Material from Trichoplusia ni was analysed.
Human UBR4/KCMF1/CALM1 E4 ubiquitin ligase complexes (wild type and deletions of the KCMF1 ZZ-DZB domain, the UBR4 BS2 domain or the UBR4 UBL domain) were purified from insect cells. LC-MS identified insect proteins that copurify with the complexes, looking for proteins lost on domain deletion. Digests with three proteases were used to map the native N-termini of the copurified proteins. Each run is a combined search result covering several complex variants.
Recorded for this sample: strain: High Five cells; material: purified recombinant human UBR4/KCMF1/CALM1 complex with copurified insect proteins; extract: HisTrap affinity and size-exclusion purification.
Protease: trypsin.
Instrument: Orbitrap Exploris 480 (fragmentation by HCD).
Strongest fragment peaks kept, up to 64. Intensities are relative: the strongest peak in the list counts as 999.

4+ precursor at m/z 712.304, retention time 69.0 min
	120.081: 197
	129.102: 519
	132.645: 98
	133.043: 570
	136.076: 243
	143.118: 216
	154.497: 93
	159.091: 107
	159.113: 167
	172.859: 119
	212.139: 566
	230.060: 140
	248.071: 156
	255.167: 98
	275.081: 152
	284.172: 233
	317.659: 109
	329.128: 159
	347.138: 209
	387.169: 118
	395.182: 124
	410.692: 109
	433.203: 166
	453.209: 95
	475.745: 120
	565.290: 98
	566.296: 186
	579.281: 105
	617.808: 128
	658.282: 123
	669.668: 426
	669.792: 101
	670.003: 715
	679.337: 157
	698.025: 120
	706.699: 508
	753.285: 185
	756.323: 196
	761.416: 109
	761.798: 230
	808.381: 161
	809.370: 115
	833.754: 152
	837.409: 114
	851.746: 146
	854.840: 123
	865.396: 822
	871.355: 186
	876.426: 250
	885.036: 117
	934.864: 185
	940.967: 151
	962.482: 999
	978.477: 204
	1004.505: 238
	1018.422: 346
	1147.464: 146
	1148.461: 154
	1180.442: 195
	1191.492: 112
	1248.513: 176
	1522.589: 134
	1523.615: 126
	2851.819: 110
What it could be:
* AWHGLNEGIC[Carbamidomethyl]SVC[Carbamidomethyl]NTEFDNENDHK, probability 99%
Molecular formula: C118H172N36O43S2
Share of listed intensity explained: 42%
Backbone bonds with an ion: 14 of 23
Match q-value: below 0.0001
Protein match: Uncharacterized protein LOC113494730 (LOC113494730, A0A7E5VL01)
Residues: 118-141
Taxon: Trichoplusia ni
Residues the ladder does not order: A1-H3, G4-L5, S11-V12, C13-N14, N19-D22, H23-K24
Assignments: immonium F (120.08); y(1)-H2O (129.10); immonium C(cam) (133.04); immonium W (159.09); y(2) (284.17); internal C[Carbamidomethyl]SV-H2O (329.13); internal C[Carbamidomethyl]SV (347.14); b(3) (395.18); b(8)^2 (433.20); b(5) (565.29); b(6) (679.34); y(12)-NH3^2 (753.29); y(6) (756.32); y(12)^2 (761.80); b(7) (808.38); y(14)^2 (854.84); b(8) (865.40); y(7) (871.36); y(15)^2 (934.86); b(9) (978.48); y(8) (1018.42); y(9) (1147.46); y(9) isotope (1148.46); y(10) (1248.51); y(12) (1522.59)